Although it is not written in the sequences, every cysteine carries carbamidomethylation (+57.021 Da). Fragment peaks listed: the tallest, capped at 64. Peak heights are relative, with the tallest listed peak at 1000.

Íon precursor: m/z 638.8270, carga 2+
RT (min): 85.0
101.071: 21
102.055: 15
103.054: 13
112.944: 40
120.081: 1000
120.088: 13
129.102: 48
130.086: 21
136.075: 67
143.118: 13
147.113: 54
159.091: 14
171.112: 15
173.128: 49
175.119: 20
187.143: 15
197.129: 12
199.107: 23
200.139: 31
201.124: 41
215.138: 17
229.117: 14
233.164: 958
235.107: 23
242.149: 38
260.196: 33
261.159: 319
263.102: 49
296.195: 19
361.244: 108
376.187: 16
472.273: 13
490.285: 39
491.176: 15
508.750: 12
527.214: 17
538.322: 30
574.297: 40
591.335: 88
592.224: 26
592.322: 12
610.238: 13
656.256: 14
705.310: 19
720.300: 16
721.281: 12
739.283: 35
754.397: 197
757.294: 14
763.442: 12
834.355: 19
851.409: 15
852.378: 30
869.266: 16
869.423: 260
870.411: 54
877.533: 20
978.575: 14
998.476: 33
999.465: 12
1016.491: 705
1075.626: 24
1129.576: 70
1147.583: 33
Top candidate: FLFDYTETLK
Reliability: almost certain, 99%
Molecular formula: C62H89N11O18; Calculated monoisotopic mass: 1275.6387 Da; Intensity explained: 83%; Bond coverage: 9 of 9; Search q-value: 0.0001; Precursor neutral mass: 1275.639 Da; Order not fixed by the main ion series: none
Identified fragments: 102.06 imm. E; 120.08 imm. F; 129.10 y1-H2O; 130.09 y1-NH3; 136.08 imm. Y; 147.11 y1; 187.14 int(TL-CO); 197.13 int(TL-H2O); 215.14 int(TL); 233.16 a2; 235.11 int(FD-CO); 260.20 y2; 261.16 b2; 263.10 int(FD); 361.24 y3; 376.19 int(LFD); 472.27 y4-H2O; 490.29 y4; 508.75 y8++; 527.21 int(FDYT); 591.34 y5; 754.40 y6; 851.41 y7-H2O; 869.42 y7; 998.48 y8-H2O; 1016.49 y8; 1129.58 y9

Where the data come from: The sample material stems from Marchantia polymorpha. Experimental condition: run type: fraction series; material: thallus with rhizoids; pooled conditions: Tak-1, Tak-2, Mpfer-1, Mpmri-1; extract: strong cation exchange fractionation; fraction: SCX fraction 7. The proteins were cleaved with trypsin. Instrument: Q Exactive Plus, HCD.